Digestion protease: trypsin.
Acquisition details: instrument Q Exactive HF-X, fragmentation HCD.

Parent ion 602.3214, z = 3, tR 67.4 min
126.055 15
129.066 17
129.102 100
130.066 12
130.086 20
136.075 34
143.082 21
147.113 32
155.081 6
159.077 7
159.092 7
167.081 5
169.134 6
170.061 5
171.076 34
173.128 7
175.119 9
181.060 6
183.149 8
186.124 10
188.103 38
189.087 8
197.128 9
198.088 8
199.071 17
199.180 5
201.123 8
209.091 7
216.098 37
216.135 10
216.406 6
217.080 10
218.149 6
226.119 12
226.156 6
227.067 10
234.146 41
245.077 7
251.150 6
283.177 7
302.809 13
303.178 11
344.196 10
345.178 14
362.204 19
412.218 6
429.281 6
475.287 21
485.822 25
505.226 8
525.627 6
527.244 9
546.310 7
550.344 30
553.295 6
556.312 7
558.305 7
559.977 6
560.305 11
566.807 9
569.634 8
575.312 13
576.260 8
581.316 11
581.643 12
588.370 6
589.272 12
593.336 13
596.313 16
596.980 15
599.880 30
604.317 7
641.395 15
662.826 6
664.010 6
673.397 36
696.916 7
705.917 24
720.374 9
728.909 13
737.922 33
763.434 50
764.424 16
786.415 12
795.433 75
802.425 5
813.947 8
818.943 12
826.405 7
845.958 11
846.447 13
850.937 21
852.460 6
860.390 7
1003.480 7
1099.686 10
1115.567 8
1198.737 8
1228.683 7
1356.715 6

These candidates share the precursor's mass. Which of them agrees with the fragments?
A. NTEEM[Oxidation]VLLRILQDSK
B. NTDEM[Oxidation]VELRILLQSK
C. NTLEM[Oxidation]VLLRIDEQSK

Selected: B, NTDEM[Oxidation]VELRILLQSK.

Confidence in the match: 99%
Fragment ions: 147.11 = y1, 234.15 = y2, 362.20 = y3, 475.29 = y4, 588.37 = y5, 429.28 = y7++, 485.82 = y8++, 1099.69 = y9, 550.34 = y9++, 1198.74 = y10, 599.88 = y10++, 673.40 = y11++, 737.92 = y12++, 795.43 = y13++, 845.96 = y14++, 216.10 = b2, 786.42 = b13++, 129.10 = y1-H2O, 130.09 = y1-NH3, 216.14 = y2-H2O, 344.20 = y3-H2O, 345.18 = y3-NH3, 641.40 = y11-CH4SO++, 705.92 = y12-CH4SO++, 728.91 = y12-H2O++, 763.43 = y13-CH4SO++, 198.09 = b2-H2O, 199.07 = b2-NH3, 188.10 = a2, 596.31 = p-H2O+++, 189.09 = internal TD-CO, 217.08 = internal TD, 227.07 = internal DE-H2O, 245.08 = internal DE